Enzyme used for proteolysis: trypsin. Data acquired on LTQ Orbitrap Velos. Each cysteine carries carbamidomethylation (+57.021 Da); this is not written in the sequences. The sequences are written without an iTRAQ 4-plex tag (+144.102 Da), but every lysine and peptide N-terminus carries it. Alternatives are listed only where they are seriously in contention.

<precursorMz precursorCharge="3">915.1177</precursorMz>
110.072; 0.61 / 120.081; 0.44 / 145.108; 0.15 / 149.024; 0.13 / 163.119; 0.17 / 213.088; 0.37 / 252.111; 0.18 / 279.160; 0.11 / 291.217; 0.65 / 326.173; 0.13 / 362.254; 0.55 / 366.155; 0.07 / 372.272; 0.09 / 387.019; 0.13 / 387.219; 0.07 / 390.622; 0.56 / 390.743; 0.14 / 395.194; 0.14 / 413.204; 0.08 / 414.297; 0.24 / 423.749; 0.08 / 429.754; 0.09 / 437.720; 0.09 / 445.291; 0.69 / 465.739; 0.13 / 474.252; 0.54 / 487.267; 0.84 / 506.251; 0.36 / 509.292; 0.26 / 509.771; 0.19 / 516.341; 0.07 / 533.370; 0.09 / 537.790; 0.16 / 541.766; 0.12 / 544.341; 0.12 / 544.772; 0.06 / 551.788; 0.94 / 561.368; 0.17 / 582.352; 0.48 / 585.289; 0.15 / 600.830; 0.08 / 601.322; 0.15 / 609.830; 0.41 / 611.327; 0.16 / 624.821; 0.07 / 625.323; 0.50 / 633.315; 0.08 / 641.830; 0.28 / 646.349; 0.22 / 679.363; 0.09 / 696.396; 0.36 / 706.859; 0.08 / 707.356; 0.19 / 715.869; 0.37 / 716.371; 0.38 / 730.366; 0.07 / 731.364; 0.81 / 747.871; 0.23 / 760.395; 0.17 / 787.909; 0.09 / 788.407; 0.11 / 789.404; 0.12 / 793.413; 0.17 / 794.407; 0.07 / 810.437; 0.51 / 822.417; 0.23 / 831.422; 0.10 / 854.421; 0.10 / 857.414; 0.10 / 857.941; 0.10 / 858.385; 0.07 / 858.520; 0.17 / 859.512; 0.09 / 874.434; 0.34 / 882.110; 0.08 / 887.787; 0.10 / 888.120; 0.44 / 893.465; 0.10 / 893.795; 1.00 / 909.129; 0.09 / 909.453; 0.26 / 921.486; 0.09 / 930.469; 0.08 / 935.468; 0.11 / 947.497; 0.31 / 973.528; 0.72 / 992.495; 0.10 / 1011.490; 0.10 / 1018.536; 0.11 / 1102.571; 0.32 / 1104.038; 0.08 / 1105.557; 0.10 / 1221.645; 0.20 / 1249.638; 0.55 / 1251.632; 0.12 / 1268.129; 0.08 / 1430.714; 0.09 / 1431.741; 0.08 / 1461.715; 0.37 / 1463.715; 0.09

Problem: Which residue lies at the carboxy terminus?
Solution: Lysine, symbol K.

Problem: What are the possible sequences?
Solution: LRFPAEDEFPDLSAHNNHM(+15.99)AK (0.99)

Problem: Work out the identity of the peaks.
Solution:
291.217	y1
362.254	y2
509.292	y3
646.349	y4
760.395	y5
874.434	y6
437.720	y6²⁺
1011.490	y7
506.251	y7²⁺
541.766	y8²⁺
585.289	y9²⁺
641.830	y10²⁺
747.871	y12²⁺
414.297	b2
561.368	b3
429.754	b6²⁺
973.528	b7
487.267	b7²⁺
1102.571	b8
551.788	b8²⁺
1249.638	b9
625.323	b9²⁺
1461.715	b11
731.364	b11²⁺
787.909	b12²⁺
831.422	b13²⁺
935.468	b15²⁺
992.495	b16²⁺
445.291	y3-CH4SO
582.352	y4-CH4SO
696.396	y5-CH4SO
810.437	y6-CH4SO
857.414	y6-NH3
947.497	y7-CH4SO
474.252	y7-CH4SO²⁺
1018.536	y8-CH4SO
509.771	y8-CH4SO²⁺
1105.557	y9-CH4SO
609.830	y10-CH4SO²⁺
633.315	y10-NH3²⁺
715.869	y12-CH4SO²⁺
544.341	b3-NH3
822.417	b13-H2O²⁺
857.941	b14-H2O²⁺
533.370	a3
1221.645	a9
893.795	p-CH4SO³⁺
909.129	p-H2O³⁺
909.453	p-NH3³⁺
213.088	int. PD
252.111	int. HN
326.173	int. PDL
366.155	int. HNN
413.204	int. PDLS
110.072	Imm-H
120.081	Imm-F
145.108	intact tag
716.371	y12-CH4SO²⁺+i
788.407	b12²⁺+i